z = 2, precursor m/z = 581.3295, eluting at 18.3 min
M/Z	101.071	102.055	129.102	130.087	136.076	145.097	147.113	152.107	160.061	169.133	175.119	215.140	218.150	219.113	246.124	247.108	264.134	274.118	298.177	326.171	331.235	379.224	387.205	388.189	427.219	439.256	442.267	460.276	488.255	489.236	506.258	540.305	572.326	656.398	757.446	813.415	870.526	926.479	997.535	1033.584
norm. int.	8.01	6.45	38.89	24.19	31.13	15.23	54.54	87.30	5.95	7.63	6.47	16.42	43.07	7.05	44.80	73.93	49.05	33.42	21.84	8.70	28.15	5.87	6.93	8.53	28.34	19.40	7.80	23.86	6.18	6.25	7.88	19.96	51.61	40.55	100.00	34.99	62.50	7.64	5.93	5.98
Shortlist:
1) QYLTK(+68.03)ELAK, 99%
Error: +0.3 ppm | Bonds covered: 8 of 8 | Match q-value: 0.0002 | Order not fixed by the main ion series: none
Marked peaks: 147.113 (y1); 218.150 (y2); 331.235 (y3); 460.276 (y4); 656.398 (y5); 757.446 (y6); 379.224 (y6++); 870.526 (y7); 1033.584 (y8); 506.258 (b4); 129.102 (y1-H2O); 130.087 (y1-NH3); 442.267 (y4-H2O); 274.118 (b2-H2O); 387.205 (b3-H2O); 388.189 (b3-NH3); 488.255 (b4-H2O); 489.236 (b4-NH3); 813.415 (b6-H2O); 997.535 (b8-H2O); 101.071 (a1); 264.134 (a2); 572.326 (precursor-H2O++); 215.140 (internal-LT); 298.177 (internal-TK(+68.03)); 326.171 (internal-K(+68.03)E); 427.219 (internal-TK(+68.03)E); 439.256 (internal-K(+68.03)EL); 540.305 (internal-LTK(+68.03)E); 102.055 (imm(E)); 136.076 (imm(Y))

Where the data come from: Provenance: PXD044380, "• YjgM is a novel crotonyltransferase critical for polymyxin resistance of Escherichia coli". Biological source: Escherichia coli. Sample conditions: material: whole-cell protein; genotype: wild type; extract: crotonyl-lysine peptide enrichment. Digestion protease: trypsin. The instrument was Q Exactive, and the fragmentation method was HCD.